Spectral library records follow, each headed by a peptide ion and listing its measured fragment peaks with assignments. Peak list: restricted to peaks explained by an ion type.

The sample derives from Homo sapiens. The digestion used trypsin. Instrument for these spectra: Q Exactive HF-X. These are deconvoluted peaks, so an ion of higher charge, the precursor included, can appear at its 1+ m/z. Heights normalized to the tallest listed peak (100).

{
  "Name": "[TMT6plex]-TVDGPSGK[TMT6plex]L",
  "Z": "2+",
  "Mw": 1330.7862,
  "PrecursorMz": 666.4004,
  "mzs": [230.171, 303.223, 331.218, 402.292, 412.276, 430.287, 489.361, 545.314, 546.382, 574.343, 602.335, 633.414, 730.467, 786.421, 787.489, 843.445, 902.517, 1001.586, 1172.707, 1200.701, 1331.794],
  "intensities": [73, 10, 26, 6, 2, 10, 4, 60, 8, 2, 7, 3, 9, 2, 52, 3, 12, 7, 4, 7, 100],
  "ann": ["tag ion", "a1", "b1", "a2", "b2-H2O", "b2", "y2", "b3", "y3", "a4", "b4", "y4", "y5", "b6", "y6", "b7", "y7", "y8", "a8", "b8", "prec"]
}
Match confidence: 0.99

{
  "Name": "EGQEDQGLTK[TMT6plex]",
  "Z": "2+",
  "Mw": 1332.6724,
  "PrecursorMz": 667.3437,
  "mzs": [101.071, 102.055, 169.061, 186.088, 187.072, 230.114, 230.171, 240.098, 244.094, 258.109, 297.120, 298.104, 301.115, 315.131, 355.126, 373.137, 376.277, 426.163, 430.158, 444.174, 459.314, 477.325, 541.190, 590.409, 629.420, 647.431, 726.271, 757.478, 758.463, 775.490, 890.517, 1001.544, 1019.561],
  "intensities": [31, 6, 22, 39, 4, 3, 45, 7, 8, 11, 62, 7, 4, 17, 11, 8, 56, 8, 3, 3, 4, 100, 6, 25, 4, 83, 4, 8, 25, 19, 24, 3, 9],
  "ann": ["Imm-Q", "a1", "b2-H2O", "internal GQ", "b2", "internal QE-CO", "tag ion", "internal QE-H2O", "internal DQ", "internal QE", "b3-H2O", "b3-NH3", "internal DQG", "b3", "internal QED-H2O", "internal QED", "y1", "b4-H2O", "internal GQED", "b4", "y2-H2O", "y2", "b5-H2O", "y3", "y4-H2O", "y4", "b7-H2O", "y5-H2O", "y5-NH3", "y5", "y6", "y7-H2O", "y7"]
}
Match confidence: 0.99